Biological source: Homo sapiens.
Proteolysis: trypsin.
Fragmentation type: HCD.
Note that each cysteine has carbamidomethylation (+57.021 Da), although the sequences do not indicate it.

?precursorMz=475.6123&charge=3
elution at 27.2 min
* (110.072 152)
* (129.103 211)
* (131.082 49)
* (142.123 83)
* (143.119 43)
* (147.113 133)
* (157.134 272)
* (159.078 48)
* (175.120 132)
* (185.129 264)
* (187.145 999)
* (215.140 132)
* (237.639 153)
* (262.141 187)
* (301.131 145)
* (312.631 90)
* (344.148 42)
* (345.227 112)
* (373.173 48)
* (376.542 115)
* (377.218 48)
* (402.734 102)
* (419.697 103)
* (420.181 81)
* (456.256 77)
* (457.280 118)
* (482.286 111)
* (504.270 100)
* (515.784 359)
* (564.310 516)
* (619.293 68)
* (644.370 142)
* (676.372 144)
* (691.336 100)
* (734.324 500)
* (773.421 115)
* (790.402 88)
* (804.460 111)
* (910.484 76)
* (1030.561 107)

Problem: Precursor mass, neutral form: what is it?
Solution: The neutral mass is 1423.815 Da, from (m/z − 1.00728) × 3.

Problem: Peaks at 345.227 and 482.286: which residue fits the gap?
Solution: A difference of 137.059 is observed; it matches histidine (H), residue mass 137.059.

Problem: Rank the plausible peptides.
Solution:
- ALLPPEKGHHLGR | very strong

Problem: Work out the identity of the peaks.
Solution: 175.120 y1 +R | 345.227 y3 +LG | 482.286 y4 +H | 676.372 y6 +GH | 804.460 y7 +K | 402.734 y7^2 | 1030.561 y9 +PE | 515.784 y9^2 | 564.310 y10^2 +P | 376.542 y10^3 | 185.129 b2 +AL | 157.134 a2 | 110.072 imm(H)